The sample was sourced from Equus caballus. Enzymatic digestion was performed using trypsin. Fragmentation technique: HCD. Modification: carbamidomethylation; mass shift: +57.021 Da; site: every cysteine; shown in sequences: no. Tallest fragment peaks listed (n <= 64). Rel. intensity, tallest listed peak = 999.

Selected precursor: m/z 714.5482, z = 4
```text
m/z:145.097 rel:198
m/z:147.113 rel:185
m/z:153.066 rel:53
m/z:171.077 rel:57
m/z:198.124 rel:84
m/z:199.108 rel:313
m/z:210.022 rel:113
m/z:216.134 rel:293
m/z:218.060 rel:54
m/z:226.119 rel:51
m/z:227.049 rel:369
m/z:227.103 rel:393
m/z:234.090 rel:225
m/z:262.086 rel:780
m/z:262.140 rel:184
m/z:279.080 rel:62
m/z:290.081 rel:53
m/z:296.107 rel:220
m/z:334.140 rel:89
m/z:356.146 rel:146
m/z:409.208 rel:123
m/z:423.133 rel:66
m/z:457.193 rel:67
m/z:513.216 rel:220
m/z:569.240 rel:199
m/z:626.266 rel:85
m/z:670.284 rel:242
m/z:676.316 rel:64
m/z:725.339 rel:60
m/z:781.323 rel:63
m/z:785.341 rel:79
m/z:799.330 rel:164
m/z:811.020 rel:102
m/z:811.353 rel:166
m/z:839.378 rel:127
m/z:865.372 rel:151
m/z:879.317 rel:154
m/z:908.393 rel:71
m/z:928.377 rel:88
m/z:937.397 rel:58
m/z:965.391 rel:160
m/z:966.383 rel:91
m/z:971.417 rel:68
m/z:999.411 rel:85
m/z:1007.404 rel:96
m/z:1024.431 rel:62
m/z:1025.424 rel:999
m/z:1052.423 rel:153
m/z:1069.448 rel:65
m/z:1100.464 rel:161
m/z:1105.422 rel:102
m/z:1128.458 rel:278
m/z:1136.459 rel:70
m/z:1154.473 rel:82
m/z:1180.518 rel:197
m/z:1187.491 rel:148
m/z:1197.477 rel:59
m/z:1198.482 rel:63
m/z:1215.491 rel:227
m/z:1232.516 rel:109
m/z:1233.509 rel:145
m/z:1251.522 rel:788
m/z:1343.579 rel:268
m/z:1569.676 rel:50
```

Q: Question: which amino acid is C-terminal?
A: K (lysine).

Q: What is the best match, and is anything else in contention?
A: TCYGGSRGFNCESKPEPEETCFDK (firm)

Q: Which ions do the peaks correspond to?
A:
- y1, 147.113
- y2, 262.140
- y3, 409.208
- y4, 569.240
- y5, 670.284
- y6, 799.330
- y7, 928.377
- y8, 1025.424
- y8^2, 513.216
- y9, 1154.473
- y10, 1251.522
- y10^2, 626.266
- y21^3, 811.020
- y22^3, 865.372
- b2, 262.086
- b10, 1100.464
- y6-18, 781.323
- y8-18, 1007.404
- y9-18, 1136.459
- y10-18, 1233.509
- b21-17^2, 1215.491
- a2, 234.090
- internal-SK-18, 198.124
- internal-PE-28, 199.108
- internal-SK, 216.134
- internal-PE, 227.103
- internal-CE, 290.081
- internal-EPE, 356.146
- internal-CFD, 423.133
- internal-PEET, 457.193
- y21^3 iso1, 811.353